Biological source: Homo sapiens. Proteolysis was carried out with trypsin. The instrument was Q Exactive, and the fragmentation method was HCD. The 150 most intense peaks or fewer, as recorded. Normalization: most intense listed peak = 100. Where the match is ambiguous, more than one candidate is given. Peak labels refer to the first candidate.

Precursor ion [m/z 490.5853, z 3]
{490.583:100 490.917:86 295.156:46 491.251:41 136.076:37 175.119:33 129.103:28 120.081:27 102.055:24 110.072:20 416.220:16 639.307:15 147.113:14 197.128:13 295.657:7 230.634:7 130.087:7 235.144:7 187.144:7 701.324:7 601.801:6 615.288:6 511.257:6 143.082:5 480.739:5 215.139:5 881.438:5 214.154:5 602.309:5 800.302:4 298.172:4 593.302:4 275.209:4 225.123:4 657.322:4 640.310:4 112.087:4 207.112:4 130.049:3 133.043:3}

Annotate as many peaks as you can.
175.119 is y(1); 230.634 is y(3)²⁺; 295.156 is y(4)²⁺; 416.220 is y(6)²⁺; 480.739 is y(7)²⁺; 601.801 is y(9)²⁺; 639.307 is b(5); 881.438 is b(7); 701.324 is y(5)-NH3; 490.583 is precursor³⁺; 102.055 is immonium E; 112.087 is immonium R-NH3; 295.657 is y(4)²⁺+i; 490.917 is precursor³⁺+i; 491.251 is precursor³⁺+2i; 640.310 is b(5)+i

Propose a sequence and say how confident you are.
(pyro)-QRELEIEERER (confidence 99%)

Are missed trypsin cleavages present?
2, C-terminal to R2 and R9.